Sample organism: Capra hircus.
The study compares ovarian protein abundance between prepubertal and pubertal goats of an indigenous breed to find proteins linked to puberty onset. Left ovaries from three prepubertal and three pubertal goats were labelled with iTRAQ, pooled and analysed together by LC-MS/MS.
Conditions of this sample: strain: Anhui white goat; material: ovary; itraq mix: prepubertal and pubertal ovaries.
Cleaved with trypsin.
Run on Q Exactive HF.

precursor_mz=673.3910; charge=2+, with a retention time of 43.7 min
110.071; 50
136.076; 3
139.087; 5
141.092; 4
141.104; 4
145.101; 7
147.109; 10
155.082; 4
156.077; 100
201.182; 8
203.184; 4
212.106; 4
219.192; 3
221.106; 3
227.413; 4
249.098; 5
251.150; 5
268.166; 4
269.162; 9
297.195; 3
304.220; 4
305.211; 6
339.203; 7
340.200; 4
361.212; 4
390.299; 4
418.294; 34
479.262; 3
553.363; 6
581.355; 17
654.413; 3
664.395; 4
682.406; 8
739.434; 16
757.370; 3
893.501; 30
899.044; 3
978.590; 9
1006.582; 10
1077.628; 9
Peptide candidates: {"[iTRAQ8plex]-LYTGPGLAIH": "confident"}
Chemical formula: C56[13C]7H100N15[15N]O16 | Monoisotopic mass: 1344.7708 Da | Precursor mass error: -2.5 ppm | Bonds covered: 8 of 9 | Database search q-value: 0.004 | Taxon: Capra hircus | Precursor neutral mass: 1344.767 Da | Termini: one end was not made by the enzyme | Order taken from the database: P5-G6
Peak assignments:
110.071; 50 "imm(H)"
136.076; 3 "imm(Y)"
139.087; 5 "n/a"
141.092; 4 "n/a"
141.104; 4 "n/a"
145.101; 7 "n/a"
147.109; 10 "n/a"
155.082; 4 "int(GP)"
156.077; 100 "y1"
201.182; 8 "n/a"
203.184; 4 "n/a"
212.106; 4 "n/a"
219.192; 3 "n/a"
221.106; 3 "n/a"
227.413; 4 "n/a"
249.098; 5 "n/a"
251.150; 5 "y2-18"
268.166; 4 "int(PGL)"
269.162; 9 "y2"
297.195; 3 "n/a"
304.220; 4 "n/a"
305.211; 6 "cleaved tag"
339.203; 7 "int(PGLA)"
340.200; 4 "y3"
361.212; 4 "n/a"
390.299; 4 "a1"
418.294; 34 "b1"
479.262; 3 "n/a"
553.363; 6 "a2"
581.355; 17 "b2"
654.413; 3 "a3"
664.395; 4 "precursor-18(2+)"
682.406; 8 "b3"
739.434; 16 "b4"
757.370; 3 "n/a"
893.501; 30 "b6"
899.044; 3 "n/a"
978.590; 9 "a7"
1006.582; 10 "b7"
1077.628; 9 "b8"